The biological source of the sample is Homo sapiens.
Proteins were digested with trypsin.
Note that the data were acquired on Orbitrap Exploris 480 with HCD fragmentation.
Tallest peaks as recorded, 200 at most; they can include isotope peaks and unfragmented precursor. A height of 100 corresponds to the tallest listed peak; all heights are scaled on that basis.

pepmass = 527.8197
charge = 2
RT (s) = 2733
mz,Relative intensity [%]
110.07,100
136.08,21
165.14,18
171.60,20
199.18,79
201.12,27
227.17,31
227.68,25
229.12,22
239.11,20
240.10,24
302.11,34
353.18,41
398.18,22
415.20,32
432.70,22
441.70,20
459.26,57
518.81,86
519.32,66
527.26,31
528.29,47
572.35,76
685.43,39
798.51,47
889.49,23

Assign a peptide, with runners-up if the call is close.
QQLLLLNGR
Confidence: near certain, 99%
Not ruled out: n/a

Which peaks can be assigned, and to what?
- y4, 459.26
- y5, 572.35
- y6, 685.43
- y7, 798.51
- b2-H2O, 239.11
- b2-NH3, 240.10
- b3-NH3, 353.18
- parent-H2O++, 518.81
- internal-LL-CO, 199.18
- internal-LL, 227.17
- parent-H2O++ 13C, 519.32

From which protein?
Nesprin-1 (SYNE1, Q8NF91), residues 681 to 689.

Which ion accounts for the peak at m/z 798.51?
Identity of m/z 798.51: y7 - the last 7 residues (LLLLNGR), charge 1+.

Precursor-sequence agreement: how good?
m/z calculated: 527.8220. Resulting error: -4.4 ppm.